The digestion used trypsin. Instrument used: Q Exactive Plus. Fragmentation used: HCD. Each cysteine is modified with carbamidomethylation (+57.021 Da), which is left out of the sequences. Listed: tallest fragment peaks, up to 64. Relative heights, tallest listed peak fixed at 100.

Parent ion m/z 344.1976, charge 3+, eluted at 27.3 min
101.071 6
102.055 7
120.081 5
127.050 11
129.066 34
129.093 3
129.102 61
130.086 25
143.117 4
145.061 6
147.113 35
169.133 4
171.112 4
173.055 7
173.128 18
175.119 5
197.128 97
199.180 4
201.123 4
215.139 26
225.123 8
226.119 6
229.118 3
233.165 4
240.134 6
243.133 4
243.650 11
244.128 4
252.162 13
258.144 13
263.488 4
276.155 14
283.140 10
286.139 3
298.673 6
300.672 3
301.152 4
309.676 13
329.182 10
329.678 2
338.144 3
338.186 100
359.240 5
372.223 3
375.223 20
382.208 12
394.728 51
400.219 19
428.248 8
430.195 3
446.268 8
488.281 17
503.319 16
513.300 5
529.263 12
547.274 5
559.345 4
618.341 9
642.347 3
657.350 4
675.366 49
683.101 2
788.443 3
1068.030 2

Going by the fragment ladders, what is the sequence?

The precursor ion at m/z 344.1976 carries charge 3+, so its neutral mass is 1029.571 Da.

The y series is read from the C-terminus and starts from water plus a proton (19.018):
y1 147.113: +128.095 = K
y2 276.155: +129.042 = E
y3 375.223: +99.068 = V
y4 503.319: +128.096 = K
y5 618.341: +115.022 = D
y6 675.366: +57.025 = G
y7 788.443: +113.077 = L/I
Subtracting the last y ion from MH+: 242.14 = possibly E + L/I, or K + N (order not shown)

From these steps alone: [242.14]LGDKVEK. Mass does not tell L from I, so L stands for either.

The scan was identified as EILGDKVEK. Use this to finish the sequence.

242.14 = EI (calculated 242.127)
Whole peptide: calculated 1029.571 Da, measured 1029.571.

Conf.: 99%
Peaks accounted for: 147.11 y1, 276.16 y2, 375.22 y3, 503.32 y4, 252.16 y4++, 618.34 y5, 309.68 y5++, 675.37 y6, 338.19 y6++, 788.44 y7, 394.73 y7++, 263.49 y7+++, 243.13 b2, 129.10 y1-H2O, 130.09 y1-NH3, 258.14 y2-H2O, 243.65 y4-NH3++, 300.67 y5-H2O++, 657.35 y6-H2O, 329.18 y6-H2O++, 225.12 b2-H2O, 102.06 a1, 215.14 a2, 143.12 LG-CO internal, 145.06 GD-CO internal, 171.11 LG internal, 173.06 GD internal, 201.12 VE-CO internal, 229.12 VE internal, 244.13 DK internal, 286.14 LGD internal, 301.15 GDK internal, 400.22 GDKV internal